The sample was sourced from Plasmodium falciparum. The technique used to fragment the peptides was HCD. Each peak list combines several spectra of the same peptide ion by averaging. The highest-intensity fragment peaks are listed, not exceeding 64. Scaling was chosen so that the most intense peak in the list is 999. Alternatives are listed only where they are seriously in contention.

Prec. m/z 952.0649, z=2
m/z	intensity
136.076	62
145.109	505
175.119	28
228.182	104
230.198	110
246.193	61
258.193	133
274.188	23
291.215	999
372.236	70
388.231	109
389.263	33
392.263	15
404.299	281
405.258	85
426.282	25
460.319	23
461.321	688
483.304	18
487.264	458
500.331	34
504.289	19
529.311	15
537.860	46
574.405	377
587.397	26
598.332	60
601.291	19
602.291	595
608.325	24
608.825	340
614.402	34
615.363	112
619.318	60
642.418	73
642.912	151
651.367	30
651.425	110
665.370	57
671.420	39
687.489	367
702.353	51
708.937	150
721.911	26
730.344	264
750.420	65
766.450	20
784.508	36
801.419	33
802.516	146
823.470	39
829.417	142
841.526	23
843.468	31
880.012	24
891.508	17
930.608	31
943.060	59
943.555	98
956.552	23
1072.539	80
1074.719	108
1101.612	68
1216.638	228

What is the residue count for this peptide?
Residues: 13.

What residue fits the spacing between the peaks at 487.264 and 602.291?
Taking the difference yields 115.027, in agreement with aspartate (D), residue mass 115.027.

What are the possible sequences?
1. [+144.1021]-LNDDQVK[+144.1021]DILGLK[+144.1021] | 99%

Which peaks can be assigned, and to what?
291.215 -> y1, 461.321 -> y3, 602.291 -> b4, 145.109 -> whole tag, 487.264 -> b3, 574.405 -> y4, 687.489 -> y5, 608.825 -> b8^2, 404.299 -> y2, 730.344 -> b5, 1216.638 -> b8, 642.912 -> y9-NH3^2, 708.937 -> y10^2, 802.516 -> y6, 829.417 -> b6, 258.193 -> b1, 615.363 -> internal-DQVK[+144.1021], 651.425 -> y9^2, 230.198 -> a1, 388.231 -> internal-K[+144.1021]D, 1074.719 -> y7, 943.555 -> p-NH3^2, 642.418 -> y9-H2O^2, 372.236 -> b2, 1101.612 -> b7, 750.420 -> b11^2, 943.060 -> p-H2O^2, 665.370 -> b9^2, 702.353 -> a5, 537.860 -> y7^2, 823.470 -> y12^2, 784.508 -> y6-H2O, 500.331 -> internal-QVK[+144.1021], 614.402 -> internal-K[+144.1021]DIL, 801.419 -> a6, 721.911 -> b10^2, 587.397 -> y8^2, 274.188 -> y1-NH3, 766.450 -> y11^2